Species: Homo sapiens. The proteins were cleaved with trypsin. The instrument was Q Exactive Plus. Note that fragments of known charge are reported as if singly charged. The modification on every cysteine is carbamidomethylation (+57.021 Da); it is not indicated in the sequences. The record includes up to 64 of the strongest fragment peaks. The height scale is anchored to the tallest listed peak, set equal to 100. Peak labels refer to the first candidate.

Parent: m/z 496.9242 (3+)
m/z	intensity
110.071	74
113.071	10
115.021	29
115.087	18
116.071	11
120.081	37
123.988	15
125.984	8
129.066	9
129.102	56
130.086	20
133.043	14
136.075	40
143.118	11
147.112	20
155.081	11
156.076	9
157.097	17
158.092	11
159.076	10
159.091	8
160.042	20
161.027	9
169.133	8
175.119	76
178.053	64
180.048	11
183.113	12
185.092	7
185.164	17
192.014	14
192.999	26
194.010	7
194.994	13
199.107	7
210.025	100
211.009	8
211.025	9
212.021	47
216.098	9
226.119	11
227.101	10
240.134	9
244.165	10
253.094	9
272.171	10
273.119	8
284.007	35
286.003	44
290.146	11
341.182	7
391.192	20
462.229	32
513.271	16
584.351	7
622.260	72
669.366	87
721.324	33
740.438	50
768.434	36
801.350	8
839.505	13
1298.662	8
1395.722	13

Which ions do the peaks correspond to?
133.04,imm(C(cam))
158.09,y1-NH3
175.12,y1
273.12,y2-NH3
290.15,y2
391.19,y3
462.23,y4
513.27,b5
622.26,y5
669.37,b7
721.32,y6
740.44,a8
768.43,b8

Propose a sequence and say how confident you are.
  RPGTTVGVVCATDR (0.99)

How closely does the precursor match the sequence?
The calculated m/z comes out at 496.9244, for an error of -0.5 ppm.

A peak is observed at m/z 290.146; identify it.
At m/z 290.146 the ion is y2, which denotes the last 2 residues (DR), charge 1+.